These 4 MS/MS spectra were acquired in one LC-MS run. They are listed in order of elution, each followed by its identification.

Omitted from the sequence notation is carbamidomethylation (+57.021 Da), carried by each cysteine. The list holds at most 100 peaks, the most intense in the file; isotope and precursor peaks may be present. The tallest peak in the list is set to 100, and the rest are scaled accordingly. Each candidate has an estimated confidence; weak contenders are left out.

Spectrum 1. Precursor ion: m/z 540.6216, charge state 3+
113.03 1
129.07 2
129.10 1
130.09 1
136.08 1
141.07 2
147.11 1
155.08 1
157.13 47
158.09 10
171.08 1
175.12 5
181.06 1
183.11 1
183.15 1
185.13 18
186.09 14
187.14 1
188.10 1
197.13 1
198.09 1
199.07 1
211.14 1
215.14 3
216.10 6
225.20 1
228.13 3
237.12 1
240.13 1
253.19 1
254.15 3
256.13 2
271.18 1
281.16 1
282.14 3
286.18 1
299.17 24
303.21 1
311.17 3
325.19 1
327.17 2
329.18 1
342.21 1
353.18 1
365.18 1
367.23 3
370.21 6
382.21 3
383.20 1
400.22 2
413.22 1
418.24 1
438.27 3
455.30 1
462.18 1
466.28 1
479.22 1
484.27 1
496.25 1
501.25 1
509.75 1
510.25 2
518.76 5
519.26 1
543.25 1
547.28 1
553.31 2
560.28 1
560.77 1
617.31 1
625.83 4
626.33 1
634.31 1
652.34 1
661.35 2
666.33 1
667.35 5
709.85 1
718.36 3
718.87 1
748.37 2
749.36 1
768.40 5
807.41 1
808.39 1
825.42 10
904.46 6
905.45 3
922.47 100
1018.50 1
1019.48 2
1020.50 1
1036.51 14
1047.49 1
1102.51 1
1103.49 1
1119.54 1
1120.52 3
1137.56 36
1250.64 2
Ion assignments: 147.11 = y1 +K | 188.10 = y3++ +NN | 547.28 = y5 +TA | 1250.64 = y12 | 625.83 = y12++ | 661.35 = y13++ +A | 718.36 = y14++ +N | 185.13 = b2 +AI | 299.17 = b3 +N | 370.21 = b4 +A | 129.10 = y1-H2O | 130.09 = y1-NH3 | 617.31 = y12-NH3++ | 652.34 = y13-H2O++ | 709.85 = y14-NH3++ | 281.16 = b3-H2O | 282.14 = b3-NH3 | 353.18 = b4-NH3 | 157.13 = a2 | 271.18 = a3 | 342.21 = a4 | 240.13 = internal APA | 286.18 = internal ITA | 400.22 = internal ITAN | 626.33 = y12++ 13C | 718.87 = y14++ 13C
Proposed peptide: AINAPAPTSHITANNK
Confidence: 0.90
Modified residues: none; Mass error: +0.2 ppm; Protein: Uncharacterized protein (SMACR_06877, A0A8S8ZX79)

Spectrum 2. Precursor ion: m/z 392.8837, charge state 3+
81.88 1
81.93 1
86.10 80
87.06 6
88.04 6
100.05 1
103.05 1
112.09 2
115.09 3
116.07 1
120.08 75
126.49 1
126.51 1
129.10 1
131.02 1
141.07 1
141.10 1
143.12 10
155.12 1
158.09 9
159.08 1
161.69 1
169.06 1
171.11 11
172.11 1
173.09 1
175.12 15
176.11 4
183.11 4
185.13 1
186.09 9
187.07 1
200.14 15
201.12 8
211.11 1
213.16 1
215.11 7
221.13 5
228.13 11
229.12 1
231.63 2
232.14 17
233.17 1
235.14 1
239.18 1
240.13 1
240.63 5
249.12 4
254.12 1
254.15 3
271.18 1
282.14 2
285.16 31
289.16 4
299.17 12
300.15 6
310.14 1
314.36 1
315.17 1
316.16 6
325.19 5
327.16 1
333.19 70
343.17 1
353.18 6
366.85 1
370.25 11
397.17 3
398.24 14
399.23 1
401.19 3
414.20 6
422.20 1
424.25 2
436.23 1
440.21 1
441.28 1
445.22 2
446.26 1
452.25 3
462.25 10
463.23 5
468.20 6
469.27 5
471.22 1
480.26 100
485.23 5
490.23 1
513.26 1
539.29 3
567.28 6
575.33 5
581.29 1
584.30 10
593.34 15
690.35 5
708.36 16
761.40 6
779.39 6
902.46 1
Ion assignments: 175.12 = y1 +R | 232.14 = y2 +G | 333.19 = y3 +T | 480.26 = y4 +F | 240.63 = y4++ | 593.34 = y5 +I | 708.36 = y6 +D | 539.29 = y10++ | 171.11 = b2 +VA | 285.16 = b3 +N | 398.24 = b4 +L | 469.27 = b5 +A | 584.30 = b6 +D | 158.09 = y1-NH3 | 215.11 = y2-NH3 | 315.17 = y3-H2O | 316.16 = y3-NH3 | 462.25 = y4-H2O | 463.23 = y4-NH3 | 231.63 = y4-H2O++ | 575.33 = y5-H2O | 690.35 = y6-H2O | 761.40 = y7-H2O | 452.25 = b5-NH3 | 567.28 = b6-NH3 | 143.12 = a2 | 441.28 = a5 | 141.07 = internal TG-H2O | 159.08 = internal TG | 185.13 = internal LA | 186.09 = internal AN | 187.07 = internal AD | 200.14 = internal NL-CO | 201.12 = internal DI-CO | 221.13 = internal FT-CO | 228.13 = internal NL | 229.12 = internal DI | 249.12 = internal FT | 299.17 = internal ANL | 300.15 = internal LAD | 414.20 = internal NLAD | 86.10 = L/I immonium | 87.06 = N immonium | 88.04 = D immonium | 112.09 = R-NH3 immonium | 120.08 = F immonium
Proposed peptide: VANLADIFTGR
Confidence: 0.99
Modified residues: none; Mass error: -0.5 ppm; Protein: Ran GTPase activating protein 1 (SMACR_02927, A0A8S8ZUX9)

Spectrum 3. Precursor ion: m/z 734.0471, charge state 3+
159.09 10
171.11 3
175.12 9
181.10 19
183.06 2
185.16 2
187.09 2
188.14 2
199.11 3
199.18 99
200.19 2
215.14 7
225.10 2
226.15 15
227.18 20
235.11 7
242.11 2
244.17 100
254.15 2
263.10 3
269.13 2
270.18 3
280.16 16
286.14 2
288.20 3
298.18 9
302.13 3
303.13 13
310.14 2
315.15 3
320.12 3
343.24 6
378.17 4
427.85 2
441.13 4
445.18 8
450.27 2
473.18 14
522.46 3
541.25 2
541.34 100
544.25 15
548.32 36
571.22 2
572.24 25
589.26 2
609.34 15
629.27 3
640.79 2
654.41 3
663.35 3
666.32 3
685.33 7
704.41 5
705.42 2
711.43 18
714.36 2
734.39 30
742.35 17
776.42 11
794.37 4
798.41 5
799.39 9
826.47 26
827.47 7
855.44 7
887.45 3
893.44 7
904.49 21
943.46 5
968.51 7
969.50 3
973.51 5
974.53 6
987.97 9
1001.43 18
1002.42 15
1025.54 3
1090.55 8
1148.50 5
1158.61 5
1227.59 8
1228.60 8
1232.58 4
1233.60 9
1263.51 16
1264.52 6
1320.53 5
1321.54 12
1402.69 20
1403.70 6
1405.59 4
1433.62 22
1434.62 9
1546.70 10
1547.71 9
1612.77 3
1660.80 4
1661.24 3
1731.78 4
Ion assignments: 244.17 = y2 +PK | 343.24 = y3 +V | 541.34 = y5 +PT | 654.41 = y6 +I | 711.43 = y7 +G | 826.47 = y8 +D | 1402.69 = y14 | 227.18 = b2 +LI | 798.41 = b7 | 855.44 = b8 +G | 968.51 = b9 +L | 1025.54 = b10 +G | 1227.59 = b12 +SD | 1546.70 = b15 +FDG | 226.15 = y2-H2O | 199.18 = a2 | 171.11 = internal IG | 270.18 = internal VGL | 280.16 = internal PTV-H2O | 286.14 = internal DGI | 298.18 = internal PTV | 320.12 = internal FDG | 473.18 = internal GYDH | 200.19 = a2 13C | 827.47 = y8 13C | 1228.60 = b12 13C | 1403.70 = y14 13C | 1547.71 = b15 13C
Proposed peptide: LIGYDHVGLGSDFDGIPTVPK
Confidence: 0.99
Modified residues: none; Mass error: -0.8 ppm; Protein: Dipeptidase (SMACR_06589, A0A8S8ZTT7)

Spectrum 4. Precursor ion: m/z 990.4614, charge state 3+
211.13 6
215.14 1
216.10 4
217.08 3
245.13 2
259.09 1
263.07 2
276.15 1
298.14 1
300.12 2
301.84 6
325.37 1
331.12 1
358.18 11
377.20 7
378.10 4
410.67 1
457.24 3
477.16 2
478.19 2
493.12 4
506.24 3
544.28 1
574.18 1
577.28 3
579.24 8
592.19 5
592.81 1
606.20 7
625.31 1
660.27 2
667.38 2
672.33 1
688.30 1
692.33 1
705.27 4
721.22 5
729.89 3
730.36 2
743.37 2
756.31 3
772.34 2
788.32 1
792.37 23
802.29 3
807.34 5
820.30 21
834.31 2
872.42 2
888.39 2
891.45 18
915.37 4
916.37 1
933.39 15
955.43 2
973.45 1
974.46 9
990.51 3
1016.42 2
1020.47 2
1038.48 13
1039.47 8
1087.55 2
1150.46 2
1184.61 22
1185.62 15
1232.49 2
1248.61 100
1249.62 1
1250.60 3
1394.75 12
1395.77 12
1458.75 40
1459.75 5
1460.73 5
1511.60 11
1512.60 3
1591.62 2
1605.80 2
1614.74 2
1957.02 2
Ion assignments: 276.15 = y2 +EK | 377.20 = y3 +T | 506.24 = y4 +E | 577.28 = y5 +A | 792.37 = y7 +SQ | 891.45 = y8 +V | 1038.48 = y9 +M(+15.99) | 1248.61 = y11 +PL | 1458.75 = y13 +PL | 729.89 = y13++ | 1605.80 = y14 +F | 477.16 = b4 | 592.19 = b5 +D | 705.27 = b6 +L | 820.30 = b7 +D | 933.39 = b8 +I | 1511.60 = b13 | 688.30 = y6-NH3 | 1020.47 = y9-H2O | 1087.55 = y10-CH4SO | 1184.61 = y11-CH4SO | 672.33 = y12-H2O++ | 1394.75 = y13-CH4SO | 298.14 = b3-CH4SO | 574.18 = b5-H2O | 802.29 = b7-H2O | 915.37 = b8-H2O | 1016.42 = b9-H2O | 1232.49 = b11-H2O | 1591.62 = b14-NH3 | 215.14 = internal IT | 216.10 = internal TN | 217.08 = internal TD | 245.13 = internal FP | 263.07 = internal DM(+15.99) | 331.12 = internal DTN | 358.18 = internal PLM(+15.99) | 378.10 = internal DM(+15.99)D | 457.24 = internal PLM(+15.99)V | 493.12 = internal DM(+15.99)DD | 544.28 = internal PLM(+15.99)VS | 916.37 = b8-H2O 13C | 1249.62 = y11 13C | 1395.77 = y13-CH4SO 13C | 1459.75 = y13 13C | 1512.60 = b13 13C
Proposed peptide: VDM(+15.99)DDLDITDTNFPLPLM(+15.99)VSQAETEK
Confidence: 0.99
Modified residues: oxidation on M3 and oxidation on M18; Mass error: +1.8 ppm; Protein: FAD-binding domain-containing protein (SMACR_02762, A0A8S8ZFP4)

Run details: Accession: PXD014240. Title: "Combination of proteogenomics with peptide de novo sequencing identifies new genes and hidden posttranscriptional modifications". Sample organism: Sordaria macrospora. Recorded for this sample: strain: R19027 (wild type); genotype: wild type; genome: PRJNA391581; material: mycelium; time: 7 days; medium: BMM liquid medium; method: trypsin digestion, pH 8. Proteins were digested with trypsin.